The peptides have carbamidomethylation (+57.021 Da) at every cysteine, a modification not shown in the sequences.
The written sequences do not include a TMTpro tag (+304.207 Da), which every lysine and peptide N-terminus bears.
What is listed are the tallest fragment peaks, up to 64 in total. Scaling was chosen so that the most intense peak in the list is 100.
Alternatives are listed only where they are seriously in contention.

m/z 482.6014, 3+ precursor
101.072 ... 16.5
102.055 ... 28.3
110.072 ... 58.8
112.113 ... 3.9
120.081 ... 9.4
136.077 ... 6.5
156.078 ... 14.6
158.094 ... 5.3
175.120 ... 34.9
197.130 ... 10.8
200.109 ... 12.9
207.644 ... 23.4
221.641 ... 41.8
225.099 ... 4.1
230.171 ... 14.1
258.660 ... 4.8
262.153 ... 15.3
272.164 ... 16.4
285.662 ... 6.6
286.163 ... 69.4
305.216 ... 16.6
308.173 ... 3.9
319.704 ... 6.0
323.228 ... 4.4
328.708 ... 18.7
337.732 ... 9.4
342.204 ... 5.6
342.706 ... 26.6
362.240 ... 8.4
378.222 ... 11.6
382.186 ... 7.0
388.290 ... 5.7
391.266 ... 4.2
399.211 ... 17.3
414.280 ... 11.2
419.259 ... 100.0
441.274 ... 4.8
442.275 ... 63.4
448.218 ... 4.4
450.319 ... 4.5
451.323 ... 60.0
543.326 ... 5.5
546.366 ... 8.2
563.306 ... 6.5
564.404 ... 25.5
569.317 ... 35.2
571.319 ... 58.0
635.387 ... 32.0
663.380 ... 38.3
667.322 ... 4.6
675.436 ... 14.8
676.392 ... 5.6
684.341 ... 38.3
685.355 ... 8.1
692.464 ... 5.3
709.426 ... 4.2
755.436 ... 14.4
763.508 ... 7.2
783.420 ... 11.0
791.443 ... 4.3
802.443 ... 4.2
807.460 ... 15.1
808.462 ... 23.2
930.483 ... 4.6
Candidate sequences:
- GGPFVDGIHSR (0.99)
PTMs: only the fixed ones; Calculated monoisotopic mass: 1444.7748 Da; Precursor error: +5.3 ppm; Explained intensity: 39%; Cleavages seen: 9 of 10; Species: Mus musculus; Order taken from the database: G7-I8
Fragment annotation:
  419.259 b2
  110.072 imm. H
  684.341 y6
  663.380 b4
  569.317 y5
  175.120 y1
  635.387 a4
  399.211 y3
  305.216 intact tag
  262.153 y2
  200.109 y3++
  783.420 y7
  120.081 imm. F
  362.240 b1
  382.186 y3-NH3
  158.094 y1-NH3
  667.322 y6-NH3
  930.483 y8
  391.266 a2
  308.173 int. GIH

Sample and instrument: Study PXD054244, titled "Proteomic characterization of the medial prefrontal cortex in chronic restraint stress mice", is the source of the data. Taxonomy: Mus musculus. Experimental condition: material: medial prefrontal cortex. Protein digestion was performed with trypsin. Instrument | Orbitrap Fusion Lumos.